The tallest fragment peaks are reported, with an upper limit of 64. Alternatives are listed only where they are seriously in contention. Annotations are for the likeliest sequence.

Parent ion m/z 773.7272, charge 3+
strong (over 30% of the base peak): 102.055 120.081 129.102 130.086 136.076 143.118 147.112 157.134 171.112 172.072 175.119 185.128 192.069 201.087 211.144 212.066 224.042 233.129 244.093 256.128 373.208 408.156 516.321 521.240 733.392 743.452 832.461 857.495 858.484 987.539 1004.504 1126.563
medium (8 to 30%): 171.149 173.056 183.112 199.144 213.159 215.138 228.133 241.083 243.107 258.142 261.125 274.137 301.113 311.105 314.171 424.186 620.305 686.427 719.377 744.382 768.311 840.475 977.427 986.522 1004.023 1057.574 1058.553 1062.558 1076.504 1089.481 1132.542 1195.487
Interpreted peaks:
ion	m/z
y(1) +K	147.112
y(4) +NVR	516.321
y(6) +AV	686.427
y(7) +G	743.452
y(8) +N	857.495
y(9) +E	986.522
y(10) +A	1057.574
b(2) +IP	211.144
b(4) +YM(ox)	521.240
b(6) +LV	733.392
b(7) +V	832.461
b(9) +GD	1004.504
y(1)-H2O	129.102
y(1)-NH3	130.086
y(8)-NH3	840.475
internal GAV	228.133
internal NGA	243.107
internal ENG	301.113
internal PYM(ox)	408.156
internal YM(ox)L	424.186
internal PYM(ox)LV	620.305
internal PYM(ox)LVV	719.377
imm(E)	102.055
imm(Y)	136.076
Proposed sequence: IPYM(ox)LVVGDQ(deam)EAENGAVNVRK
How sure: 20%
Other possibilities: IPYM(ox)LVVGDQEAEN(deam)GAVNVRK 15%
The peaks do not settle the modification site.
Precursor neutral mass: 2318.160 Da

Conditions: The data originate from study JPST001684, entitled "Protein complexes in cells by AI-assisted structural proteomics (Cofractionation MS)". The specimen is from Bacillus subtilis subsp. subtilis str. 168. Conditions of this sample: strain: 168. The enzyme used for digestion was trypsin. Measured on Q Exactive.